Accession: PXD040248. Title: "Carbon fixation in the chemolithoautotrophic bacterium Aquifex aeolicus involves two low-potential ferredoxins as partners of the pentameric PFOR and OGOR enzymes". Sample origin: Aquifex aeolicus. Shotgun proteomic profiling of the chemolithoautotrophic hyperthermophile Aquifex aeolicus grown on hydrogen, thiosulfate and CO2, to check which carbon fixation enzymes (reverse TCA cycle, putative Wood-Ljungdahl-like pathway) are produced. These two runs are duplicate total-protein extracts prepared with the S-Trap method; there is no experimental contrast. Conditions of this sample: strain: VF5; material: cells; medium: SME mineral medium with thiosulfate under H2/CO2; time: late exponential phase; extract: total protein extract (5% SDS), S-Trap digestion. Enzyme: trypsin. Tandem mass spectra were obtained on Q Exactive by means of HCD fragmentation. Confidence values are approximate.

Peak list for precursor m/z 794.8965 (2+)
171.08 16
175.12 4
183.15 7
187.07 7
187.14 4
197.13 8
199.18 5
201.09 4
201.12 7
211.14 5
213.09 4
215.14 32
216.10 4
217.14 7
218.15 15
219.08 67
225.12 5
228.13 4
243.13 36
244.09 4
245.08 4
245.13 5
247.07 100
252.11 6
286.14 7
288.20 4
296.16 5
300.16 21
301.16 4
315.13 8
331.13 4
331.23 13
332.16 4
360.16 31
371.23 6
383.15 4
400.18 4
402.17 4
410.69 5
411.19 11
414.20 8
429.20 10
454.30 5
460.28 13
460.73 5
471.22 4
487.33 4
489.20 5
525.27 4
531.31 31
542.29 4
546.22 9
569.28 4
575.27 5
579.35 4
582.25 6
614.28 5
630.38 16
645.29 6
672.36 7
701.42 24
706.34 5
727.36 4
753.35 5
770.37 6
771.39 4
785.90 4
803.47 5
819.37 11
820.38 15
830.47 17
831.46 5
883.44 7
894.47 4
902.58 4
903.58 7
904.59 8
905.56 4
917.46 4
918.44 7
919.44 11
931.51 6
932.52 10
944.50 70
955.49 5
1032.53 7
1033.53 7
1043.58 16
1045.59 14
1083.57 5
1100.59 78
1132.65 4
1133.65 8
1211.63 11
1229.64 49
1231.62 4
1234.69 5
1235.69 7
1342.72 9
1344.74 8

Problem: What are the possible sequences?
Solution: DMLEGVNEAVAEIAK
Confidence: very strong

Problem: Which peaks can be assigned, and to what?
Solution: 218.15: y2, 331.23: y3, 460.28: y4, 531.31: y5, 630.38: y6, 701.42: y7, 830.47: y8, 944.50: y9, 1043.58: y10, 1100.59: y11, 1229.64: y12, 1342.72: y13, 247.07: b2, 360.16: b3, 489.20: b4, 546.22: b5, 645.29: b6, 201.12: y2-NH3, 1083.57: y11-NH3, 542.29: y11-NH3 2+, 1211.63: y12-H2O, 219.08: a2, 332.16: a3, 785.90: precursor-H2O 2+, 187.07: EG internal, 201.09: EA internal, 215.14: LE-CO internal, 216.10: NE-CO internal, 217.14: ML-CO internal, 225.12: LE-H2O internal, 243.13: LE internal, 244.09: NE internal, 245.13: ML internal, 286.14: EGV internal, 300.16: LEG internal, 315.13: NEA internal, 400.18: EGVN internal, 414.20: VNEA internal

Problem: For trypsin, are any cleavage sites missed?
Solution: No site was missed.

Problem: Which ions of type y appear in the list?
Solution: y2, y3, y4, y5, y6, y7, y8, y9, y10, y11, y12 and y13.